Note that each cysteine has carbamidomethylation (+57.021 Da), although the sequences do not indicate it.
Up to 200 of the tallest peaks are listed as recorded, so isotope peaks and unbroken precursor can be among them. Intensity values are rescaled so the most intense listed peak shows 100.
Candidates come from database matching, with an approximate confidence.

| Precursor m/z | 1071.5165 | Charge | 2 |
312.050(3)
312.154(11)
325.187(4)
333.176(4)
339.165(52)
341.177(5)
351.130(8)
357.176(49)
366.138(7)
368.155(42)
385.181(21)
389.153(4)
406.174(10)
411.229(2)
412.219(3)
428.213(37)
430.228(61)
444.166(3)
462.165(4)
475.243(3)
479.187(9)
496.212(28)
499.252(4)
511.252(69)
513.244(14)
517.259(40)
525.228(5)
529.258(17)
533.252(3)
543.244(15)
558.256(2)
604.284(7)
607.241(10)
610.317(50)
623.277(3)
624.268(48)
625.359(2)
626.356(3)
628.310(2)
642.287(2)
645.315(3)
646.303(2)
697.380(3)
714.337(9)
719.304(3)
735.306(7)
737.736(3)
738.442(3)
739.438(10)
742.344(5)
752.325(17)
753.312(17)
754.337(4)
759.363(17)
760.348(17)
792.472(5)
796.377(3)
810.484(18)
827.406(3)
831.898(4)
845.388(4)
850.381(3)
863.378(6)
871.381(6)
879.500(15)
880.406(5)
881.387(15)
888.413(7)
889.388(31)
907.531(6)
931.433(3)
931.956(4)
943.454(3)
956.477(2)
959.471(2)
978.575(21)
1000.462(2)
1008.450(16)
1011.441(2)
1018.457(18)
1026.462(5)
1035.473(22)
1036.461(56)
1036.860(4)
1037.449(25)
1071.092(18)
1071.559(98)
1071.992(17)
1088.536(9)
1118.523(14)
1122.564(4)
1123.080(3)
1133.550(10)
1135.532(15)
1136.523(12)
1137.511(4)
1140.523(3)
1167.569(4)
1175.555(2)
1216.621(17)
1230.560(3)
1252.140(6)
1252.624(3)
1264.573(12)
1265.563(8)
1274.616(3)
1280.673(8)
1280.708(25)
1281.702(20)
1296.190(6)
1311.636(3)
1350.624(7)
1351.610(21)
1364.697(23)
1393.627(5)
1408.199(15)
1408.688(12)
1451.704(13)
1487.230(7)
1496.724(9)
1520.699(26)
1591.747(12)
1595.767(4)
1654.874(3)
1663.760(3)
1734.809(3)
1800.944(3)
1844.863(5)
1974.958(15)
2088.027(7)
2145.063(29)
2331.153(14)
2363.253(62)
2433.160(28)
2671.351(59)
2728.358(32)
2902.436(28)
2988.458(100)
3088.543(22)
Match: no confident match
Measured neutral mass: 2141.018 Da

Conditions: Sample origin: Mus musculus. The study asks how deficiency of insulin-degrading enzyme (IDE) affects protein homeostasis and the unfolded protein response in pancreatic beta cells. Islets from three IDE knockout and three wild-type non-obese diabetic (NOD) mice were compared by label-free proteomics, each sample injected three times. Digestion of the proteins employed trypsin. Data acquired on timsTOF. Charge deconvolution was applied to those fragments whose charge was readable.